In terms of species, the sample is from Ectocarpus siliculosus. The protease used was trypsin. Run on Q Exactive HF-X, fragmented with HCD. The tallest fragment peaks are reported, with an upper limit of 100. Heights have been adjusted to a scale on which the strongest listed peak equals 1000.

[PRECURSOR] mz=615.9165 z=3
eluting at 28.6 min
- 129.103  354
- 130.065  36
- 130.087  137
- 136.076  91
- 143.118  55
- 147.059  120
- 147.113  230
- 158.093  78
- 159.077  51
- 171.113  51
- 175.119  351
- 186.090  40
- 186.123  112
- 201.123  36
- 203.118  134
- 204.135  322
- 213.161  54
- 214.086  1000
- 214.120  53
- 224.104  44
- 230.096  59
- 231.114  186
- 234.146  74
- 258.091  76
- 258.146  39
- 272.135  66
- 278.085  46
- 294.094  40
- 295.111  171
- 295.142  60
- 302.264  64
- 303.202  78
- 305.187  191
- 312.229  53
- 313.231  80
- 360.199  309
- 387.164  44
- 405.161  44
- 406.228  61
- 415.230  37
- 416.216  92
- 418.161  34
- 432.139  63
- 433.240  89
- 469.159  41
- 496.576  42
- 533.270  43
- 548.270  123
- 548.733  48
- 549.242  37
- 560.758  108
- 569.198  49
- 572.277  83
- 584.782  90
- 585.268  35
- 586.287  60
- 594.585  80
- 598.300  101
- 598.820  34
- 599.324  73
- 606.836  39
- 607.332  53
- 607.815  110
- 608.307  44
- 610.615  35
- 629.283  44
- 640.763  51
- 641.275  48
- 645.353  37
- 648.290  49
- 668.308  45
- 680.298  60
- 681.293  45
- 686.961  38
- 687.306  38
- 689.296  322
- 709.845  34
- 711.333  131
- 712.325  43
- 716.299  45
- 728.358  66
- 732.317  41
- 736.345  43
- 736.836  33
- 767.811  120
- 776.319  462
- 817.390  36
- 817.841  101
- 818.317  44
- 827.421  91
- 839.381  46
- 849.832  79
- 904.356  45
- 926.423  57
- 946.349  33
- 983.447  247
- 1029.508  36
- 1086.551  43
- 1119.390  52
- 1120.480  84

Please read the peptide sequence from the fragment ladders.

Precursor record: m/z 615.9165 | charge 3+ | neutral mass 1844.728 Da.

Beginning at water plus a proton (19.018), read the y ions from the C-terminus:
y1 147.113: +128.095 = K
y2 204.135: +57.022 = G
y3 305.187: +101.052 = T
y4 433.240: +128.053 = Q
y5 548.270: +115.030 = D
y6 711.333: +163.063 = Y
y7 839.381: +128.048 = Q
y8 926.423: +87.042 = S
y9 983.447: +57.024 = G
MH+ - last y ion: 862.29 = a gap (residues unknown)

b ladder, read from the N-terminal end, beginning with a proton (1.007):
b2 295.111: +294.104 = perhaps F + M(+15.99), or M + Y (order unknown)
b? 469.159: +174.048 = perhaps S + S

Across the two ladders, b 469.159 to the complement of y 983.447: 394.14 = a gap (residues unknown)

Together the steps give [294.104][174.048][394.14]GSQYDQTGK, with each open stretch written as its mass.

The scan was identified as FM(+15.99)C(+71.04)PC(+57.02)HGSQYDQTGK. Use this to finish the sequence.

FM(+15.99) accounts for the 294.104 gap (calc. 294.104).
C(+71.04) accounts for the 174.048 gap (calc. 174.046).
PC(+57.02)H accounts for the 394.14 gap (calc. 394.142).
Whole peptide: calculated 1844.728 Da, measured 1844.728.

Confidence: 0.90
Marked peaks:
776.319 y13²⁺
129.103 y1-H2O
689.296 y12²⁺
204.135 y2
983.447 y9
147.113 y1
305.187 y3
231.114 b2-CH4SO
295.111 b2
130.087 y1-NH3
711.333 y6
548.270 y5
767.811 y13-NH3²⁺
186.123 y2-H2O
560.758 y10²⁺
817.841 y14-CH4SO²⁺
416.216 y4-NH3
136.076 imm Y
433.240 y4
594.585 p-CH4SO³⁺
849.832 y14²⁺
432.139 int(C(+71.04)PC(+57.02))
680.298 y12-H2O²⁺
926.423 y8
640.763 y11²⁺
569.198 int(C(+71.04)PC(+57.02)H)
839.381 y7
405.161 b3-CH4SO
469.159 b3
415.230 y4-H2O